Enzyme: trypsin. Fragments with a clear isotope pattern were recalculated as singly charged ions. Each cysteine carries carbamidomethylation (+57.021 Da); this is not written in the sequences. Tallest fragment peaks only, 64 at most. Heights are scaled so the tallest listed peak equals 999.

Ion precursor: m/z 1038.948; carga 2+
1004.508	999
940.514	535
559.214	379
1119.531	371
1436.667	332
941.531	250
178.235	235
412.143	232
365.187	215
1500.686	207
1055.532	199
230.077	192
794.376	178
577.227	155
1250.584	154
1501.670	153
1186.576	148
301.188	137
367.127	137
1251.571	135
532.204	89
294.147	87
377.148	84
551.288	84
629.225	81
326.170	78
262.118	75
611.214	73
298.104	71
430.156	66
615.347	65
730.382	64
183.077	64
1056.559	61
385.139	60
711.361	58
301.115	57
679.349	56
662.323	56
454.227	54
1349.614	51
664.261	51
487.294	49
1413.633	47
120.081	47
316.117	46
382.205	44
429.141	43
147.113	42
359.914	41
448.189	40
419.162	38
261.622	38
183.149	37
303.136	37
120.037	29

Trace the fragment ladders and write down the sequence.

The precursor sits at m/z 1038.948 with charge 2+, so the neutral mass is 2075.881 Da.

The y-ion series, read from the C-terminus, with a start of 19.018 (water plus a proton):
y1 147.113: +128.095 = K
y2 294.147: +147.034 = M(+15.99)
y3 365.187: +71.040 = A
y5 551.288: +186.101 = a gap, perhaps S + V
y6 679.349: +128.061 = Q
y7 794.376: +115.027 = D
y9 1004.508: +210.132 = a gap, perhaps L/I + P
y10 1119.531: +115.023 = D
y11 1250.584: +131.053 = M
y12 1413.633: +163.049 = Y
Difference between MH+ and the last y ion: 663.26 = residues left unassigned

From a start of one proton (1.007), the b ions read from the N-terminal end:
b? 316.117: +315.110 = a gap, perhaps E + W
b? 430.156: +114.039 = N
b? 577.227: +147.071 = F
b? 664.261: +87.034 = S

What the steps support is (315.110 Da)NFSYMD(210.132 Da)DQ(186.101 Da)AM[Oxidation]K; they leave the rest open.

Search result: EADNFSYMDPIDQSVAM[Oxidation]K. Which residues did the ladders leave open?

315.110: EAD, 315.107 by calculation
210.132: PI, 210.137 by calculation
186.101: SV, 186.100 by calculation
Its calculated mass is 2075.882 Da, and the precursor gives 2075.881.

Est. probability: 99%
Matched peaks: 120.08 immonium F, 147.11 y1, 183.08 b2-H2O, 230.08 int DN, 262.12 int NF, 294.15 y2, 298.10 b3-H2O, 301.12 int ADN, 301.19 y3-CH4SO, 316.12 b3, 326.17 int DPI, 365.19 y3, 377.15 int DNF, 412.14 b4-H2O, 430.16 b4, 551.29 y5, 559.21 b5-H2O, 577.23 b5, 615.35 y6-CH4SO, 662.32 y6-NH3, 664.26 b6, 679.35 y6, 794.38 y7, 940.51 y9-CH4SO, 1004.51 y9, 1119.53 y10, 1186.58 y11-CH4SO, 1250.58 y11, 1413.63 y12, 1500.69 y13